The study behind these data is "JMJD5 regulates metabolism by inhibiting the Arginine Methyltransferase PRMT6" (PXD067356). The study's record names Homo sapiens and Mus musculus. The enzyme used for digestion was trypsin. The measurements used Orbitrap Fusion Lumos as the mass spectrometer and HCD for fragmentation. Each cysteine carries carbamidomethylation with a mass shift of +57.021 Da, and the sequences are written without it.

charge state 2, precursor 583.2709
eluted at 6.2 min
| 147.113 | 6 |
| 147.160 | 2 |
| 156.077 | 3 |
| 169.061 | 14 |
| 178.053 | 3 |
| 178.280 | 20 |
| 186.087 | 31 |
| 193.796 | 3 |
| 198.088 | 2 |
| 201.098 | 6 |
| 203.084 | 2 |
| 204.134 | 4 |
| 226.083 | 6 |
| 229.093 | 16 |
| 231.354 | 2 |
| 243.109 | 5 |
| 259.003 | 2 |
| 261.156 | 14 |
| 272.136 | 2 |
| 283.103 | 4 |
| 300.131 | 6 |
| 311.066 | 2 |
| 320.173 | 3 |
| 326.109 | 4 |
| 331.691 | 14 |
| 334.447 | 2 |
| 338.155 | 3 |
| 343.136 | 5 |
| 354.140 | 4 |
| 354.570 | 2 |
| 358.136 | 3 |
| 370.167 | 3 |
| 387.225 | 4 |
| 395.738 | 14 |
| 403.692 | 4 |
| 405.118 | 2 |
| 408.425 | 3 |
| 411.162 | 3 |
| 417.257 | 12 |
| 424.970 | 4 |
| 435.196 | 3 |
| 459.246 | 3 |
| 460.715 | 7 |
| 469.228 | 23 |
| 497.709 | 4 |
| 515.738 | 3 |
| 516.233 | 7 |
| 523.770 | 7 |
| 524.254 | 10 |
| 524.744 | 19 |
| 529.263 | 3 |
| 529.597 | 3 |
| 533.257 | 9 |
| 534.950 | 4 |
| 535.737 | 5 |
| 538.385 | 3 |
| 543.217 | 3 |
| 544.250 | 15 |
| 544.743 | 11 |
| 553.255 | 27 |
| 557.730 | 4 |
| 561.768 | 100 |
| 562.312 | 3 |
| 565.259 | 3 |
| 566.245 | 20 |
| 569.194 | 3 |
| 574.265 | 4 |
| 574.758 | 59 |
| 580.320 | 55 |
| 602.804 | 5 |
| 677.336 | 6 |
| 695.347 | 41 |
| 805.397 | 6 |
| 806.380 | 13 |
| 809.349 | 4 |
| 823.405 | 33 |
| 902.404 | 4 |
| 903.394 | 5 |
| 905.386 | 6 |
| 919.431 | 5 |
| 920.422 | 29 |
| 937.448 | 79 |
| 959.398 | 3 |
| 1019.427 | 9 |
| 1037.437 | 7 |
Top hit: [Carbamyl]-GQNQDYRGGK
Conf.: moderate
Runners-up: none found
Ion assignments:
- y8+, 937.448
- precursor-NH3++, 574.758
- y5+, 580.320
- y6+, 695.347
- y7+, 823.405
- y8-NH3+, 920.422
- y8++, 469.228
- y9-NH3++, 524.744
- b2+, 229.093
- y3+, 261.156
- y7-NH3+, 806.380
- y4+, 417.257
- y9-H2O++, 524.254
- b9+, 1019.427
- y9++, 533.257
- y8-NH3++, 460.715
- a2+, 201.098
- b7+, 905.386
- y1+, 147.113
- y7-H2O+, 805.397
- y6-H2O+, 677.336
- b3+, 343.136
- int QN, 243.109
- y8-H2O+, 919.431
- y2+, 204.134
- b3-NH3+, 326.109
- y7-NH3++, 403.692
- precursor-H2O++, 574.265
- int NQD, 358.136
- b5-NH3+, 569.194
- int YR, 320.173
- int DYR, 435.196